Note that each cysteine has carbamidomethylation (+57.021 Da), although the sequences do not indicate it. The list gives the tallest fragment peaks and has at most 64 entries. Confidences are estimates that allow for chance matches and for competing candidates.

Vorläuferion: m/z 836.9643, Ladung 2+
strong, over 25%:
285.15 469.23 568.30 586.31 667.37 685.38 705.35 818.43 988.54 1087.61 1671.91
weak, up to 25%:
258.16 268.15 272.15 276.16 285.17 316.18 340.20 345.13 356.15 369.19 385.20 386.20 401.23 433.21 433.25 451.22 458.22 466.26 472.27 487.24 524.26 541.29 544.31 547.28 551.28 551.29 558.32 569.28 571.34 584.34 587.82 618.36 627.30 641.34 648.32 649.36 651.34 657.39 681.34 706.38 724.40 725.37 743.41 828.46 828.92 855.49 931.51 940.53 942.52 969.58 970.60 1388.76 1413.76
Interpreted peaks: 276.16 y2 +TR; 547.28 y5 +DGV; 648.32 y6 +T; 705.35 y7 +G; 818.43 y8 +L; 931.51 y9 +L; 466.26 y9^2; 988.54 y10 +G; 1087.61 y11 +V; 544.31 y11^2; 1388.76 y14 +TTV; 285.15 b3 +NGI; 386.20 b4 +T; 487.24 b5 +T; 586.31 b6 +V; 685.38 b7 +V; 855.49 b9 +GL; 258.16 y2-18; 469.23 b5-18; 568.30 b6-18; 569.28 b6-17; 667.37 b7-18; 724.40 b8-18; 725.37 b8-17; 558.32 a6; 828.46 precursor-17^2; 316.18 internal-ITT; 401.23 internal-TTVV
ID: NGITTVVGLLGTDGVTR
Probability: 99%
Calculated monoisotopic mass: 1671.9155 Da | Mass error: -0.9 ppm | Bond coverage: 11 of 16 | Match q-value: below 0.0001 | Order not fixed by the main ion series: N1-I3, D13-V15, T16-R17

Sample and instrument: Protease: trypsin.